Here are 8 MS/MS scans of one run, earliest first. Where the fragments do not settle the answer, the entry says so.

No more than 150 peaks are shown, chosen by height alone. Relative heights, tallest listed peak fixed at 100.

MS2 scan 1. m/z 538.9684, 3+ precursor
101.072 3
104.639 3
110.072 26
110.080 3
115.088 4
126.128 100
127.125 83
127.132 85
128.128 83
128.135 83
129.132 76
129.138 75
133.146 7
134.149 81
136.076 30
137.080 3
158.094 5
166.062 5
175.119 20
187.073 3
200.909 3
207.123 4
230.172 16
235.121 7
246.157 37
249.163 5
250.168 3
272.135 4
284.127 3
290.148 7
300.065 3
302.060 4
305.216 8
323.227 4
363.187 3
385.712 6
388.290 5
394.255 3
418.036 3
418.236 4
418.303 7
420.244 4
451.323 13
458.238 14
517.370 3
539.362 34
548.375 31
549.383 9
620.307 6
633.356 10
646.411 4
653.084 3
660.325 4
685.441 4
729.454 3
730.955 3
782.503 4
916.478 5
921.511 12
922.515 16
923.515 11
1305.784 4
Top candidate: unidentified
Measured neutral mass: 1613.883 Da

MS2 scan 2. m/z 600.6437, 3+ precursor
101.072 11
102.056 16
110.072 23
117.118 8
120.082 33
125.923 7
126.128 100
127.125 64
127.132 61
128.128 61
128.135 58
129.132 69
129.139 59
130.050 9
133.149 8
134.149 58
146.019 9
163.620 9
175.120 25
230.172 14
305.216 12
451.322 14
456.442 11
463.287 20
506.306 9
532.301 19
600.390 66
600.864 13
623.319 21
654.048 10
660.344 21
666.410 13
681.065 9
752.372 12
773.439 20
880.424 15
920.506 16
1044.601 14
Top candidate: [TMTpro]-SAC[Carbamidomethyl]EQFIQQQTR, probability 0.99
PTMs: a TMTpro tag on the N-terminus and carbamidomethylation on C3 | Monoisotopic mass: 1798.8957 Da | Backbone bonds with an ion: 7 of 11 | From protein: Conserved oligomeric Golgi complex subunit 3 (Cog3, Q8CI04) | Position in protein: 687-698 | Species: Mus musculus | Measured neutral mass: 1798.909 Da
Assigned peaks: 175.120 y1, 660.344 y5, 773.439 y6, 920.506 y7, 463.287 b2, 623.319 b3, 752.372 b4, 880.424 b5, 101.072 immonium Q, 102.056 immonium E, 120.082 immonium F, 305.216 whole tag, 126.128 reporter, 127.125 reporter, 127.132 reporter, 128.128 reporter, 128.135 reporter, 129.132 reporter, 129.139 reporter, 133.149 reporter, 134.149 reporter

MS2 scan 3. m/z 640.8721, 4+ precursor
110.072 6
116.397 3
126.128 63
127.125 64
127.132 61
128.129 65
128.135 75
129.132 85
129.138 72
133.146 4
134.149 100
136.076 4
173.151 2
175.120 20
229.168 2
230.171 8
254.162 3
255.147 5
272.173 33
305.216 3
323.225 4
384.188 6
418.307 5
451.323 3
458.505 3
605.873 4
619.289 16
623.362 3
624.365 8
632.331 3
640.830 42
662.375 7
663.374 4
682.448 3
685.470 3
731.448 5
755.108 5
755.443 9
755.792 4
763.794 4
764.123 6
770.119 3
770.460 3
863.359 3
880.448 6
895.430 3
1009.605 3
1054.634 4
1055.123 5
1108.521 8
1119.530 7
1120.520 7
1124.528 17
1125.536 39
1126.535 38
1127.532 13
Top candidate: unidentified
Measured neutral mass: 2559.459 Da

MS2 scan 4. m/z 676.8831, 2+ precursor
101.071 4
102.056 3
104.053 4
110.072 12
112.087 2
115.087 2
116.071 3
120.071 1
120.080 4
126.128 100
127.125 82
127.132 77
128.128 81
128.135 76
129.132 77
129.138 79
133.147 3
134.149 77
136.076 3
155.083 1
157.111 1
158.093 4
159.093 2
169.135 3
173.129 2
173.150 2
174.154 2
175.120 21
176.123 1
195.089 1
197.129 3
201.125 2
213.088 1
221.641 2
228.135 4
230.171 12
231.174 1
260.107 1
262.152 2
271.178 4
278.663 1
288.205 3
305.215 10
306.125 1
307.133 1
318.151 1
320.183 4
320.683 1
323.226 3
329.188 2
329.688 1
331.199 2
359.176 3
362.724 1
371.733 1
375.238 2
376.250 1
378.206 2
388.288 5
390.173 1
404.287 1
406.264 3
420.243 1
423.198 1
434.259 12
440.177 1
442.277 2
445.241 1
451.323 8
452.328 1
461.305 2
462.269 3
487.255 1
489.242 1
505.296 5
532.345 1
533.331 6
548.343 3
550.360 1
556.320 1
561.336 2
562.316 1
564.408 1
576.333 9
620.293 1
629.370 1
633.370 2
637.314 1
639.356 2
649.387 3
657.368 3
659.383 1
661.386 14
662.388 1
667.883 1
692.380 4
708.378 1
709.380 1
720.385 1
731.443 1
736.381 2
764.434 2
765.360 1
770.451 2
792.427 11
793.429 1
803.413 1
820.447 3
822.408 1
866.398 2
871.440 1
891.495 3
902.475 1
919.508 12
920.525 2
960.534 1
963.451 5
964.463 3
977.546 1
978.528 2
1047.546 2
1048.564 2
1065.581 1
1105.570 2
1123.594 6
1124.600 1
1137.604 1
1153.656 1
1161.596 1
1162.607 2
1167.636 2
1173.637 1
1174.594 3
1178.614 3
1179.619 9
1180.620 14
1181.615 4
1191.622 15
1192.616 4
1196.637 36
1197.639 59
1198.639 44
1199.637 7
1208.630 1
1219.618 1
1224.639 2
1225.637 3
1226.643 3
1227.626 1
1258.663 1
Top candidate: [TMTpro]-EVQMVSSLR, probability 0.99
PTMs: a TMTpro tag on the N-terminus | Monoisotopic mass: 1351.7454 Da | Backbone bonds with an ion: 8 of 8 | From protein: WD repeat-containing protein 11 (Wdr11, Q8K1X1) | Position in protein: 780-788 | Species: Mus musculus | Measured neutral mass: 1351.752 Da
Assigned peaks: 175.120 y1, 288.205 y2, 375.238 y3, 462.269 y4, 561.336 y5, 692.380 y6, 919.508 y8, 434.259 b1, 533.331 b2, 661.386 b3, 792.427 b4, 891.495 b5, 978.528 b6, 157.111 y1-H2O, 158.093 y1-NH3, 271.178 y2-NH3, 445.241 y4-NH3, 803.413 y7-NH3, 902.475 y8-NH3, 1047.546 b7-H2O, 406.264 a1, 764.434 a4, 667.883 precursor-H2O²⁺, 318.151 internal MVS, 359.176 internal VQM, 101.071 immonium Q, 102.056 immonium E, 104.053 immonium M, 112.087 immonium R-NH3, 305.215 whole tag, 126.128 reporter, 127.125 reporter, 127.132 reporter, 128.128 reporter, 128.135 reporter, 129.132 reporter, 129.138 reporter, 133.147 reporter, 134.149 reporter, 176.123 y1 13C, 662.388 b3 13C, 793.429 b4 13C
Further peaks fit a co-eluting peptide: [TMTpro]-HGGTIPVVPTAEFQDR, charge 3, m/z 676.70; its peaks: 556.320 b3, 657.368 b4, 765.360 y6, 770.451 b5, 963.451 y8, 1161.596 y10

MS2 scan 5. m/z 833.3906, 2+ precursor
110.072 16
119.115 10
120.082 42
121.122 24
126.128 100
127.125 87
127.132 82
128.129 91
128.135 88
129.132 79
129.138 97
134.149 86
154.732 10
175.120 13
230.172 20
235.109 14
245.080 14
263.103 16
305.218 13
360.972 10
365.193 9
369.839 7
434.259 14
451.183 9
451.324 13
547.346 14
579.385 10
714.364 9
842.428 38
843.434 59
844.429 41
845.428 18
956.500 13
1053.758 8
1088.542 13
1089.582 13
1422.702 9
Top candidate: unassigned
Measured neutral mass: 1664.767 Da

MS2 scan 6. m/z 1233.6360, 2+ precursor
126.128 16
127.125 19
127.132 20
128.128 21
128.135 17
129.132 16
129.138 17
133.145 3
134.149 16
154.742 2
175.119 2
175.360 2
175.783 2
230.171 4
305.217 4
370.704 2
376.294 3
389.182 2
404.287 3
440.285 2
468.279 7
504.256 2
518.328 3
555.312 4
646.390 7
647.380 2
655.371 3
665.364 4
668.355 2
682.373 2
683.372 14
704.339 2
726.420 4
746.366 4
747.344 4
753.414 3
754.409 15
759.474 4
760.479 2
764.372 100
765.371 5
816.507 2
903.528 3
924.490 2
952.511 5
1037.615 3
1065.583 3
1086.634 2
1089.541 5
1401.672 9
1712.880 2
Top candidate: [TMTpro]-YSQAPTLPSGAPLDPYGAGSGR, probability 0.90
PTMs: a TMTpro tag on the N-terminus | Monoisotopic mass: 2465.2511 Da | Backbone bonds with an ion: 10 of 21 | From protein: Liprin-alpha-3 (Ppfia3, P60469) | Position in protein: 518-539 | Species: Mus musculus | Measured neutral mass: 2465.257 Da
Assigned peaks: 175.119 y1, 504.256 y6, 764.372 y8, 1089.541 y11, 1401.672 y15, 1712.880 y18, 468.279 b1, 555.312 b2, 683.372 b3, 754.409 b4, 952.511 b6, 1065.583 b7, 746.366 y8-H2O, 747.344 y8-NH3, 665.364 b3-H2O, 440.285 a1, 655.371 a3, 389.182 internal PYGA, 305.217 whole tag, 126.128 reporter, 127.125 reporter, 127.132 reporter, 128.128 reporter, 128.135 reporter, 129.132 reporter, 129.138 reporter, 133.145 reporter, 134.149 reporter, 765.371 y8 13C

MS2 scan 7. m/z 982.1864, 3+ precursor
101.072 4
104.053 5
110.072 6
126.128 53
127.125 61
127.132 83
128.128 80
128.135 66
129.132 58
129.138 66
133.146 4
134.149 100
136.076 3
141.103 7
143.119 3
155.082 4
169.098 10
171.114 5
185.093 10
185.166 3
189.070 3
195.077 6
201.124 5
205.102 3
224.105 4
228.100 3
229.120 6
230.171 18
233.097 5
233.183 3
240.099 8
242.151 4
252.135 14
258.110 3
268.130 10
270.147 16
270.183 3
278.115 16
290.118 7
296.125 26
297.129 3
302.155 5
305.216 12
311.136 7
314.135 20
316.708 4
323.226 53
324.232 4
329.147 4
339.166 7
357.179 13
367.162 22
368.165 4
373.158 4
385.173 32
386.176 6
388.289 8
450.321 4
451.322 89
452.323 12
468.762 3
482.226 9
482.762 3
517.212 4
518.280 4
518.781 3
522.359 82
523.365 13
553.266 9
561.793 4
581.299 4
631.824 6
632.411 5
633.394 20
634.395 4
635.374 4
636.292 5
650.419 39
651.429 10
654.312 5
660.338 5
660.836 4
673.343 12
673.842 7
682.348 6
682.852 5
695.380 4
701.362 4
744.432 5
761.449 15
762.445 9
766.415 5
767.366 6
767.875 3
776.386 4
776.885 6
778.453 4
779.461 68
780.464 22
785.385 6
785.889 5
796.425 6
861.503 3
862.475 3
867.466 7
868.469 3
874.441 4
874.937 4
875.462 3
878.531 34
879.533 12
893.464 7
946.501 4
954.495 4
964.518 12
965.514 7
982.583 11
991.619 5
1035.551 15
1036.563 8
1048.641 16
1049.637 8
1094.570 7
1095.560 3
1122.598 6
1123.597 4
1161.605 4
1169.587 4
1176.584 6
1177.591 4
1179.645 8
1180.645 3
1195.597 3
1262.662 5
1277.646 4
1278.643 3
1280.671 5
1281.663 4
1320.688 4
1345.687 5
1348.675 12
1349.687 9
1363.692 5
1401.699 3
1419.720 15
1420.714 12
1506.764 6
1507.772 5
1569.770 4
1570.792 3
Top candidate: unidentified
Measured neutral mass: 2943.537 Da

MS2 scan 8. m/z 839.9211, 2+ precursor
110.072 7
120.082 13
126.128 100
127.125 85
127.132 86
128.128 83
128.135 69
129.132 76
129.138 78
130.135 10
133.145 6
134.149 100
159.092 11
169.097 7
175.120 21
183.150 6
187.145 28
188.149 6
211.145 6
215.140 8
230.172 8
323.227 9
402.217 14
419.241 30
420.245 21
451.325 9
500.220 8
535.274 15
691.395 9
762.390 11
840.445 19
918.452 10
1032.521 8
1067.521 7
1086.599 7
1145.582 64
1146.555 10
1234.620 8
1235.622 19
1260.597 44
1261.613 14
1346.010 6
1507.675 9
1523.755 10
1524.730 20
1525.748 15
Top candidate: unassigned
Measured neutral mass: 1677.828 Da

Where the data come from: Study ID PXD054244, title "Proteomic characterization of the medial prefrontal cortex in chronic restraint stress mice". Taxon: Mus musculus. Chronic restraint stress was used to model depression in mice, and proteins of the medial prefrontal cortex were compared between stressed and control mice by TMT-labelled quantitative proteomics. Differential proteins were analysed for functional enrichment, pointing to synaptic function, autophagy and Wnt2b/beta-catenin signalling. Experimental condition: material: medial prefrontal cortex. The digest was prepared with trypsin. Acquired on Orbitrap Fusion Lumos.